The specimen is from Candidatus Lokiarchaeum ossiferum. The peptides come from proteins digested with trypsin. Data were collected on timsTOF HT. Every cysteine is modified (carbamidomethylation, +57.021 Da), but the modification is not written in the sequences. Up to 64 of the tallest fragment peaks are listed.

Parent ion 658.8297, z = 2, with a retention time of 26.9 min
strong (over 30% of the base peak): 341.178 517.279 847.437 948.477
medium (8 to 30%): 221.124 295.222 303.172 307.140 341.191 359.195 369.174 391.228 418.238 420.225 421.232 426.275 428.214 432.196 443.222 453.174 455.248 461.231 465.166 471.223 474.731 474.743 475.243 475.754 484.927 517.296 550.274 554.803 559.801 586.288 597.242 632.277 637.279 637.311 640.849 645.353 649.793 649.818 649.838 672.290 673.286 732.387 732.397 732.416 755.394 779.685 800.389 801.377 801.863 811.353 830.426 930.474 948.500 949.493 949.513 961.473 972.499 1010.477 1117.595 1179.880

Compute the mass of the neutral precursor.
Evaluating 2 × (m/z − 1.00728) gives 1315.645 Da.

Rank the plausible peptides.
[Gln->pyro-Glu]-QSGITDSKPLCK, 99%

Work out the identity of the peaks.
y2 = 307.14, y3 = 420.23, y4 = 517.28, y6 = 732.42, y7 = 847.44, y8 = 948.48, y8++ = 474.74, y10++ = 559.80, b4 = 369.17, b7 = 672.29, b8 = 800.39, y8-H2O = 930.47, a4 = 341.18, precursor-H2O++ = 649.82, int(SGIT) = 359.20, int(DSKP) = 428.21, y8++ 13C = 475.24

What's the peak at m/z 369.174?
The identity of the m/z 369.174 peak is b4: the first 4 residues (QSGI), charge 1+.

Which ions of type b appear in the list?
b4, b7 and b8.

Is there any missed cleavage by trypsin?
Missed cleavages: none.

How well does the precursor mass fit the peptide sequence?
The computed m/z is 658.8294; the error is therefore +0.5 ppm.